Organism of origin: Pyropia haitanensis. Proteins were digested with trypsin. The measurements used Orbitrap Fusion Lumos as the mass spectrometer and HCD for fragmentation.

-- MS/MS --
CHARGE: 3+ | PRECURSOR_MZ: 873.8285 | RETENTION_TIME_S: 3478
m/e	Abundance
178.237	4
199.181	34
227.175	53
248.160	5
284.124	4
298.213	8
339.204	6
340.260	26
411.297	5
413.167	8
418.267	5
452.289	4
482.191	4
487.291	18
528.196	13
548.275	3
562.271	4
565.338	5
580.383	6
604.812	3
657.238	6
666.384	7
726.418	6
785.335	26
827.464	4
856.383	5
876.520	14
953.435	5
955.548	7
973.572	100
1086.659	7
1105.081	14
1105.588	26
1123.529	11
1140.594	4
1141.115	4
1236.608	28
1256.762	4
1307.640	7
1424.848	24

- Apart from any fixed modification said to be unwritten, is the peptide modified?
  No, none.

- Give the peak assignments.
  y2 248.16
y4 418.27
y5 565.34
y6 666.38
y8 876.52
y9 973.57
y9++ 487.29
y10 1086.66
y12 1256.76
y14 1424.85
y21++ 1105.08
b2 227.18
b3 340.26
b4 411.30
a2 199.18
internal PGE 284.12
internal LLA 298.21
internal LAPG 339.20
internal PGEE 413.17
internal PAGLI 452.29
internal PGEED 528.20
internal PGEEDE 657.24
y21++ iso1 1105.59

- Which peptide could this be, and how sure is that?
  LLLAPGEEDEKPAGLIPPLTFGLTK
Estimated probability: 99%

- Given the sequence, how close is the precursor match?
  A theoretical m/z of 873.8263 puts the error at +2.5 ppm.